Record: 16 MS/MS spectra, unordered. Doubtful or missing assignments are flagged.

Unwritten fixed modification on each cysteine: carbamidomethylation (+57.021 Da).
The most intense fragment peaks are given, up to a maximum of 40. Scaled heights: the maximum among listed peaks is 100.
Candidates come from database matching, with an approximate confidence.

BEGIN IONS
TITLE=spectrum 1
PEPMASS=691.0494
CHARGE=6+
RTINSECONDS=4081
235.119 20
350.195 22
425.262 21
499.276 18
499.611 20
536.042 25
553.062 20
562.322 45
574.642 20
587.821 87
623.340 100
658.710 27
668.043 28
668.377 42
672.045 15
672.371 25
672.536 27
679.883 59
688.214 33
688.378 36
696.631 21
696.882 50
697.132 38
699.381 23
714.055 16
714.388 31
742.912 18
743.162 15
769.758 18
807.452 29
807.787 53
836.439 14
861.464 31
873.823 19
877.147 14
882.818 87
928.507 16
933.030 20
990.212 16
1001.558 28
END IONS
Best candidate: DLLALLRERREPPPHAHPHALPEHLAPLQHHHHRL 0.90
PTMs: none
Observed mass: 4140.253 Da
Peaks accounted for:
- y(3), 425.26
- y(4), 562.32
- y(5), 699.38
- y(5)^2, 350.20
- y(6), 836.44
- y(9)^2, 587.82
- y(10)^2, 623.34
- y(11)^2, 679.88
- y(12)^3, 499.28
- y(14)^2, 861.46
- y(14)^3, 574.64
- y(18)^3, 714.06
- b(16)^2, 933.03
- b(17)^2, 1001.56
- b(17)^3, 668.04
- b(20)^3, 769.76
- b(21)^3, 807.45
- b(23)^3, 882.82
- b(24)^3, 928.51
- precursor-NH3^6, 688.21
- int. PH, 235.12
- y(12)^3+i, 499.61
- b(17)^3+i, 668.38
- precursor-NH3^6+i, 688.38
- y(18)^3+i, 714.39
- b(21)^3+i, 807.79

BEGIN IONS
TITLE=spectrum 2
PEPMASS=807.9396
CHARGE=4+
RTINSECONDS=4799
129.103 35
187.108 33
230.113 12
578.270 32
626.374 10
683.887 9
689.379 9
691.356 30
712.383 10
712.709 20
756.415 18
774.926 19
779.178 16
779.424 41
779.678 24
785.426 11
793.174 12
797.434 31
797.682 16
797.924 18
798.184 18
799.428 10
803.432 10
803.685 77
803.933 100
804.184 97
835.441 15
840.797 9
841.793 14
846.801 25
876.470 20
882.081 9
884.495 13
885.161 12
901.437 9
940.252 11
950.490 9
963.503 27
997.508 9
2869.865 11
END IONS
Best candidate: DVRLIERRGRDEATGEVLSLSGKLGGTRMG 0.60
Observed mass: 3227.729 Da
Peaks accounted for:
- y(6), 578.27
- y(7), 691.36
- y(9), 876.47
- y(10), 963.50
- y(29)^4, 779.18
- b(10)^2, 626.37
- b(11)^2, 683.89
- b(18)^3, 689.38
- b(23)^3, 846.80
- b(24)^3, 884.50
- b(13)-H2O^2, 774.93
- a(2), 187.11
- precursor-H2O^4, 803.43
- precursor-NH3^4, 803.69
- int. ATG, 230.11
- y(29)^4+i, 779.42
- y(29)^4+2i, 779.68
- precursor-NH3^4+i, 803.93
- precursor-NH3^4+2i, 804.18

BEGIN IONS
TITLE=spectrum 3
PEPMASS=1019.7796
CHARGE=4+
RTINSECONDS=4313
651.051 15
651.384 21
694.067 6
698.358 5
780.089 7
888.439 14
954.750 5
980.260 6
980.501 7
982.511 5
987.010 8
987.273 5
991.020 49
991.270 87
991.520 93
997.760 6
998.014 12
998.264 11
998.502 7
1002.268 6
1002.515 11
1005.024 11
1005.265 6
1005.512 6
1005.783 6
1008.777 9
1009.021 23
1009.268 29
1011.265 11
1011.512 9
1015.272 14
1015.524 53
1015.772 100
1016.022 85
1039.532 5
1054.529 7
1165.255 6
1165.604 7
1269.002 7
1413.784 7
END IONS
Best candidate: DRGVGVNVNAGVGGGGWGEEEERKPRPIGTERAWKLTAA 0.60
Observed mass: 4075.089 Da
Peaks accounted for:
- y(13), 1413.78
- y(17)^3, 651.05
- y(18)^3, 694.07
- y(20)^3, 780.09
- y(37)^3, 1269.00
- y(38)^4, 991.02
- b(7), 698.36
- b(10), 982.51
- b(11), 1039.53
- b(26)^3, 888.44
- precursor-H2O^4, 1015.27
- precursor-NH3^4, 1015.52
- y(17)^3+i, 651.38
- y(38)^4+i, 991.27
- y(38)^4+2i, 991.52
- precursor-NH3^4+i, 1015.77
- precursor-NH3^4+2i, 1016.02

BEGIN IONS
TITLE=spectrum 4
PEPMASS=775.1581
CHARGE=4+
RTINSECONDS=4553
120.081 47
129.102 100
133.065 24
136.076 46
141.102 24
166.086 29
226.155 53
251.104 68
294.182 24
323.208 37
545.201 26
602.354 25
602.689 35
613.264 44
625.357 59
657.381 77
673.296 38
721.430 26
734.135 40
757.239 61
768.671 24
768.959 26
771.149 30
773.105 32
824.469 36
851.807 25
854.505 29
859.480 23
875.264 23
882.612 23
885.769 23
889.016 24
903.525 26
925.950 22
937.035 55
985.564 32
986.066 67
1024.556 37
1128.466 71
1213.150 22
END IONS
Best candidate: DYEHKYYEPPKTPLSPKFNARELKF 0.90
PTMs: none
Observed mass: 3096.603 Da
Peaks accounted for:
- y(1), 166.09
- y(2), 294.18
- y(8), 1024.56
- y(10)^2, 625.36
- y(14)^2, 824.47
- y(16)^2, 937.04
- y(17)^2, 985.56
- y(17)^3, 657.38
- y(20)^2, 1213.15
- y(21)^3, 851.81
- b(4), 545.20
- b(5), 673.30
- b(8), 1128.47
- b(9)^2, 613.26
- y(7)-H2O, 859.48
- a(2), 251.10
- int. PK, 226.16
- int. PPK, 323.21
- imm F, 120.08
- imm Y, 136.08
- y(17)^2+i, 986.07

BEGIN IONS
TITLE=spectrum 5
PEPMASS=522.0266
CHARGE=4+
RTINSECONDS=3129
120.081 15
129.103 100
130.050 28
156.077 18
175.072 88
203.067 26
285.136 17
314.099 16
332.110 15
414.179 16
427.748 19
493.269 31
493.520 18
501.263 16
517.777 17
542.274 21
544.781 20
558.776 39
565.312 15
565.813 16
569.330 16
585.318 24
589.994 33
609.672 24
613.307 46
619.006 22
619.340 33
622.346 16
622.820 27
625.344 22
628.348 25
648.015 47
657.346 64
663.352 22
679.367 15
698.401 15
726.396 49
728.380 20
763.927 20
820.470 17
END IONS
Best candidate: DSEIKRSYHKLAKEFHP 0.90
PTMs: none
Observed mass: 2084.077 Da
Peaks accounted for:
- y(6), 728.38
- y(15)^3, 628.35
- y(16)^4, 493.27
- b(2), 203.07
- b(3), 332.11
- b(9)^2, 558.78
- b(10)^2, 622.82
- b(11)^2, 679.37
- b(3)-H2O, 314.10
- a(2), 175.07
- precursor-NH3^4, 517.78
- int. EFH, 414.18
- int. KEFH, 542.27
- imm F, 120.08
- y(16)^4+i, 493.52

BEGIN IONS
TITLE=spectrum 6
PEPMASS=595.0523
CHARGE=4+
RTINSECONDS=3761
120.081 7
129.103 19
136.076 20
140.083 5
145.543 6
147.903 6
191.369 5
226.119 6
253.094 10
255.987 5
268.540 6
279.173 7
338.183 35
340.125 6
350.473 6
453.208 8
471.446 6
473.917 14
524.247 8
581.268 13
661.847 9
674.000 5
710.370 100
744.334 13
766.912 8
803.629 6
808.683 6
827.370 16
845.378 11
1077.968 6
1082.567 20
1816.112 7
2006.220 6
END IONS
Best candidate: DHSLAGYTLPLQRKDTQDYR 0.99
PTMs: none
Observed mass: 2376.180 Da
Peaks accounted for:
- y(2), 338.18
- y(10)^2, 661.85
- y(11)^2, 710.37
- y(11)^3, 473.92
- y(12)^2, 766.91
- b(2), 253.09
- b(3), 340.13
- b(4), 453.21
- b(5), 524.25
- b(6), 581.27
- b(7), 744.33
- b(8), 845.38
- b(8)-H2O, 827.37
- imm Y, 136.08

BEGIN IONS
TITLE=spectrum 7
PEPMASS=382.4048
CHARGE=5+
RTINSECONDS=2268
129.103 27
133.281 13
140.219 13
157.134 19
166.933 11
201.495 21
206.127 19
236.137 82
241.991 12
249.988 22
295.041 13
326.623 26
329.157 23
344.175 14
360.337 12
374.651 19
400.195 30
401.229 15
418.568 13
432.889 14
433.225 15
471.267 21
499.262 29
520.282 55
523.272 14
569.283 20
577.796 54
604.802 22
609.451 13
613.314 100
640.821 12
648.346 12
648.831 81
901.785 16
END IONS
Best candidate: DGRAVLAADTHHRVRAY 0.99
PTMs: none
Observed mass: 1906.988 Da
Peaks accounted for:
- y(6)^2, 401.23
- y(8)^2, 520.28
- y(9)^2, 577.80
- y(10)^2, 613.31
- y(11)^2, 648.83
- y(11)^3, 432.89
- b(3), 329.16
- b(4), 400.20
- b(5), 499.26
- y(9)-NH3^2, 569.28
- y(10)-NH3^2, 604.80
- a(5), 471.27
- y(11)^3+i, 433.23

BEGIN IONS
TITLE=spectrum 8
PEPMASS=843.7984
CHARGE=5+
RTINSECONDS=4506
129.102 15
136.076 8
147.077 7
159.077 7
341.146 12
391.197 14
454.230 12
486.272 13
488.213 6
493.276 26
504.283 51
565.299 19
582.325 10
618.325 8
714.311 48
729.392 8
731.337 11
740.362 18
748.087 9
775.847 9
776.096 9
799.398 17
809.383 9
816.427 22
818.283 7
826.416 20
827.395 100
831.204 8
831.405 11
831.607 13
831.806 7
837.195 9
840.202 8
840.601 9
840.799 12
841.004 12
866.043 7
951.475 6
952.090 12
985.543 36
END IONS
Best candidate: DANDM(+15.99)FRKNEEVYGVHSTYDHSLAGYTLPLQRKDTQ 0.60
Observed mass: 4213.956 Da
Peaks accounted for:
- y(1), 147.08
- y(8), 985.54
- y(8)^2, 493.28
- a(2), 159.08
- precursor-H2O^5, 840.20
- imm Y, 136.08

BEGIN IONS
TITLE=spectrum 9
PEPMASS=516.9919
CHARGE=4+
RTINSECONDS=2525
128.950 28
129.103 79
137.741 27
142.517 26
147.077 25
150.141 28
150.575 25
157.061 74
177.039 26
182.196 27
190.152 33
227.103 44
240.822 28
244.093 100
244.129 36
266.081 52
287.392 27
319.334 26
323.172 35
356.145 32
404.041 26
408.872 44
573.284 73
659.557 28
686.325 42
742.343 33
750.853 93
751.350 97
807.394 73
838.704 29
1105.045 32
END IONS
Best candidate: DDRENKKTGTPEELVSCS 0.90
PTMs: only the fixed ones
Observed mass: 2063.938 Da
Peaks accounted for:
- y(2), 266.08
- b(10)^2, 573.28
- b(12)^2, 686.33
- b(13)^2, 750.85
- b(14)^2, 807.39
- b(13)-NH3^2, 742.34
- int. PEE, 356.15
- b(13)^2+i, 751.35

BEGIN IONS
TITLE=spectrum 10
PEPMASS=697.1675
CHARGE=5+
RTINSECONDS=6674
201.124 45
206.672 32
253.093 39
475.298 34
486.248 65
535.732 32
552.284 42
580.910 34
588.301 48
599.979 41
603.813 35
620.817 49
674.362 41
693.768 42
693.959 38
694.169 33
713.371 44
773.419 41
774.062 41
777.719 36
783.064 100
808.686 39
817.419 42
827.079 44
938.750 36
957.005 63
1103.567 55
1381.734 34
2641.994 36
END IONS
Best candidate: DHSNRLPLSTTPHILDFLLAHAGVYNHSSLR 0.60
Observed mass: 3480.801 Da
Peaks accounted for:
- y(6), 713.37
- y(10), 1103.57
- y(10)^2, 552.28
- y(11)^2, 620.82
- y(17)^2, 957.01
- b(2), 253.09
- b(13)^3, 486.25
- b(16)^3, 599.98
- precursor-NH3^5, 693.77

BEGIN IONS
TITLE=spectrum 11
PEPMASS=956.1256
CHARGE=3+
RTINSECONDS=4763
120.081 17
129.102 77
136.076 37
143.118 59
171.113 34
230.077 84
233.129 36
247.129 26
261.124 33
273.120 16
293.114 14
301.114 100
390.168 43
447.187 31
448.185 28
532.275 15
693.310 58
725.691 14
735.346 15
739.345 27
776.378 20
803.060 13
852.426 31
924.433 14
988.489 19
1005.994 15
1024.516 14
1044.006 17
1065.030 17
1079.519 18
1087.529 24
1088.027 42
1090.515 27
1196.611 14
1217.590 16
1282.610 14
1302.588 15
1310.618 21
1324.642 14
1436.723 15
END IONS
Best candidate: DNAFKYIKDNGGIDTEKTYPYEGID 0.90
PTMs: none
Observed mass: 2865.355 Da
Peaks accounted for:
- y(2), 247.13
- y(6), 693.31
- b(2), 230.08
- b(3), 301.11
- b(4), 448.19
- b(6), 739.35
- b(7), 852.43
- b(13), 1436.72
- b(14)^2, 776.38
- b(18)^2, 1005.99
- b(19)^2, 1087.53
- b(21)^2, 1217.59
- b(23)^2, 1310.62
- a(3), 273.12
- int. GI-CO, 143.12
- int. GI, 171.11
- int. YP-CO, 233.13
- int. YP, 261.12
- int. YE, 293.11
- int. PYE, 390.17
- int. PYEG, 447.19
- imm F, 120.08
- imm Y, 136.08
- b(19)^2+i, 1088.03

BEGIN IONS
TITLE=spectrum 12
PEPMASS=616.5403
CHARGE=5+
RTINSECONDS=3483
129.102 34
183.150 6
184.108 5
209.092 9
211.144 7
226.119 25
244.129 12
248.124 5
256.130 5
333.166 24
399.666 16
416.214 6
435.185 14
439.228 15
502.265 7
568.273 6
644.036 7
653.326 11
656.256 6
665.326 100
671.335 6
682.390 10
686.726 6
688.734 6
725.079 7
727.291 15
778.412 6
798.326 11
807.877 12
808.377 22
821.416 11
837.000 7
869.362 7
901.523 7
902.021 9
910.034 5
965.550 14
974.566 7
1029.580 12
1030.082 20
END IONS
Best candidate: DKPLVEPIKHKKFQVQEQQLPETRY 0.90
PTMs: none
Observed mass: 3077.665 Da
Peaks accounted for:
- y(3), 439.23
- y(4), 568.27
- y(5), 665.33
- y(5)^2, 333.17
- y(6), 778.41
- b(2), 244.13
- b(18)^3, 725.08
- b(2)-H2O, 226.12

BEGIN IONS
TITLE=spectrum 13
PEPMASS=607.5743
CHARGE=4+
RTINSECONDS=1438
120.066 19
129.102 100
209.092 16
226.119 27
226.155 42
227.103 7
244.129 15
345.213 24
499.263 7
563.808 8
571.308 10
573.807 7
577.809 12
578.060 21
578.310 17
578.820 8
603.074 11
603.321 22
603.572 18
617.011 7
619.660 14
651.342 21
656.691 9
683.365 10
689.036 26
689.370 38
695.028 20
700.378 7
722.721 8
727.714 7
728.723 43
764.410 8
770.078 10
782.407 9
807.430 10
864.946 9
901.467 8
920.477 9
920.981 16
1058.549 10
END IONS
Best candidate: DKSETKVERVEPKSDKPEPKT 0.90
PTMs: none
Observed mass: 2426.268 Da
Peaks accounted for:
- y(1), 120.07
- y(3), 345.21
- y(5), 571.31
- y(8), 901.47
- y(10)^2, 563.81
- y(17)^3, 656.69
- y(19)^3, 728.72
- y(20)^4, 578.82
- b(2), 244.13
- b(11)^2, 651.34
- b(14)^2, 807.43
- b(15)^2, 864.95
- b(16)^3, 619.66
- b(18)^3, 695.03
- b(20)^3, 770.08
- b(2)-H2O, 226.12
- b(2)-NH3, 227.10
- b(10)-H2O^2, 577.81
- b(10)-NH3^2, 578.31
- b(16)-NH3^2, 920.48
- precursor-H2O^4, 603.07
- precursor-NH3^4, 603.32
- int. PK, 226.16
- precursor-NH3^4+i, 603.57
- b(16)-NH3^2+i, 920.98

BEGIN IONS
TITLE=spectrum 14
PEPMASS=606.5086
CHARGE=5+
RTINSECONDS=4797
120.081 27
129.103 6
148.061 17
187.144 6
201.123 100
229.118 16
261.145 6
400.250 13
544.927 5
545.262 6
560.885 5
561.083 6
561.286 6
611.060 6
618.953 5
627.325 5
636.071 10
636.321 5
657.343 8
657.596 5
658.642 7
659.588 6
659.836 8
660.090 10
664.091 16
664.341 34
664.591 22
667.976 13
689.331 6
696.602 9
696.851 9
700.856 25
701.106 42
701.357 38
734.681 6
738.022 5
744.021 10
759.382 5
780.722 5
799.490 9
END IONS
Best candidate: DIFGMGGGSRGRVPRSDDTMHPLKVTLE 0.60
Observed mass: 3027.507 Da
Peaks accounted for:
- y(1), 148.06
- y(2), 261.15
- y(7), 799.49
- y(7)^2, 400.25
- y(26)^5, 560.89
- b(2), 229.12
- a(2), 201.12
- imm F, 120.08
- y(26)^5+i, 561.08
- y(26)^5+2i, 561.29

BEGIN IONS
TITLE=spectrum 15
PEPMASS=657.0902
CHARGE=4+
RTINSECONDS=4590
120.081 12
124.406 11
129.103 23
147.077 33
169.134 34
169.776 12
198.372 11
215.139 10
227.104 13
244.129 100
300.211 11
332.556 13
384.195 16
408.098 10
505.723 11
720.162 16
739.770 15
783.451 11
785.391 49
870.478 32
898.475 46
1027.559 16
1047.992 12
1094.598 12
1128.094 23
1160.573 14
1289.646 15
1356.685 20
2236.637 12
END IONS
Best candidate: DGGAGRVTAIPVGPAQRLTAYSDQPQ 0.60
Observed mass: 2624.332 Da
Peaks accounted for:
- y(1), 147.08
- y(2), 244.13
- b(9), 785.39
- b(10), 898.48
- b(12), 1094.60
- y(2)-NH3, 227.10
- y(10)-H2O, 1160.57
- b(9)-H2O^2, 384.20
- a(10), 870.48
- int. LT, 215.14

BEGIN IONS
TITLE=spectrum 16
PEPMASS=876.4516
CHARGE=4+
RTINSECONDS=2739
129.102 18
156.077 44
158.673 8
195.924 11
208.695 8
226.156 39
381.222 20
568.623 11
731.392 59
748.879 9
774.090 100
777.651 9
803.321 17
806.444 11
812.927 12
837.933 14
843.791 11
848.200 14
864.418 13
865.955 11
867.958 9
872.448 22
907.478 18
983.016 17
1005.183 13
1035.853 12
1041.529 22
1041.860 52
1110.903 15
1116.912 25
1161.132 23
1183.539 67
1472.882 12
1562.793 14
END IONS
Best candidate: DEWRPAERVTQKKPKDNLKPEGDFEQPKH 0.90
PTMs: none
Observed mass: 3501.777 Da
Peaks accounted for:
- y(1), 156.08
- y(3), 381.22
- y(10), 1183.54
- b(12)^2, 748.88
- b(13)^2, 812.93
- b(16)^2, 983.02
- b(18)^3, 731.39
- b(19)^3, 774.09
- b(20)^3, 806.44
- b(26)^3, 1041.53
- int. KP, 226.16
- b(26)^3+i, 1041.86

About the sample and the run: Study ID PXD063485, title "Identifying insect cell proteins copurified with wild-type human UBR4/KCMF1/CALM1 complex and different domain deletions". Source organism: Trichoplusia ni. Recorded for this sample: strain: High Five cells; material: purified recombinant human UBR4/KCMF1/CALM1 complex with copurified insect proteins; extract: HisTrap affinity and size-exclusion purification. Cleaved with Asp-N. Peptides were fragmented with HCD and the spectra were recorded on Orbitrap Exploris 480.